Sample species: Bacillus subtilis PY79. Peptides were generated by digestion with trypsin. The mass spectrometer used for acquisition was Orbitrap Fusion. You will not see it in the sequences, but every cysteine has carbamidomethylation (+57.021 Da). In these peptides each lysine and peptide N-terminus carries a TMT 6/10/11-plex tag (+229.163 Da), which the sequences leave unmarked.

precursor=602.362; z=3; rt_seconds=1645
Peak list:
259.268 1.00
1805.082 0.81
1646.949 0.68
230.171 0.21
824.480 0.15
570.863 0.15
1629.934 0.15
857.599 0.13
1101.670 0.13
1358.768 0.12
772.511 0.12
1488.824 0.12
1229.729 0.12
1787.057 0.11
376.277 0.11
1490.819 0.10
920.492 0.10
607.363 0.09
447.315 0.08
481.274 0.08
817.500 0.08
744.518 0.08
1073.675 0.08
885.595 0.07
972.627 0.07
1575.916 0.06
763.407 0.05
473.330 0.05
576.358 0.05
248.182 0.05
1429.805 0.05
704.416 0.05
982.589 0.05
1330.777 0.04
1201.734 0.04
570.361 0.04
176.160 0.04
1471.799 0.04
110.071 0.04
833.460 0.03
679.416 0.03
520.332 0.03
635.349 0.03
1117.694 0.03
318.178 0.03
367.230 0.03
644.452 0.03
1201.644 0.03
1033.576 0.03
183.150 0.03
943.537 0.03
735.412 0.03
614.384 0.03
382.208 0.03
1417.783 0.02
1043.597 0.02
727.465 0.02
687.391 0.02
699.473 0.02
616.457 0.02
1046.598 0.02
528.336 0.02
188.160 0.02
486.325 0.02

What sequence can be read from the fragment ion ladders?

The precursor is at m/z 602.362, its charge is 3+, and its neutral mass is 1804.064 Da.

Here is the y series, read from the C-terminus and starting from water plus a proton (19.018):
y1 376.277: +357.259 = K(+229.16)
y2 447.315: +71.038 = A
y3 576.358: +129.043 = E
y4 704.416: +128.058 = Q
y5 833.460: +129.044 = E
y6 920.492: +87.032 = S
y7 1033.576: +113.084 = L/I
The last y ion falls 771.50 short of MH+, which corresponds to an unassigned stretch

b series from the N-terminal end, starting value H+ (1.007):
b2 644.452: +643.445 = a gap that may be G + K(+229.16), after taking off the terminal +229.16 (this step gives no order)
b3 772.511: +128.059 = Q
b4 885.595: +113.084 = L/I
b5 972.627: +87.032 = S
b6 1101.670: +129.043 = E
b7 1229.729: +128.059 = Q
b8 1358.768: +129.039 = E
b9 1429.805: +71.037 = A
From the final b ion to the full peptide (MH+, water subtracted): 357.26 = K(+229.16)

Partial sequence: [643.445 Da]QLSEQEAK. Any L could be I.

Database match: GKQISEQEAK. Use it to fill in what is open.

[TMT6plex]-GK[TMT6plex] weighs 643.442, for the gap of 643.445.
The whole peptide comes to 1804.066 Da, against 1804.064 measured.

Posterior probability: 99%
Peaks accounted for: 230.171 -> tag ion, 376.277 -> y1+, 447.315 -> y2+, 576.358 -> y3+, 616.457 -> a2+, 644.452 -> b2+, 687.391 -> y4-NH3+, 704.416 -> y4+, 744.518 -> a3+, 772.511 -> b3+, 833.460 -> y5+, 857.599 -> a4+, 885.595 -> b4+, 920.492 -> y6+, 972.627 -> b5+, 1033.576 -> y7+, 1073.675 -> a6+, 1101.670 -> b6+, 1201.734 -> a7+, 1229.729 -> b7+, 1330.777 -> a8+, 1358.768 -> b8+, 1429.805 -> b9+, 1805.082 -> p+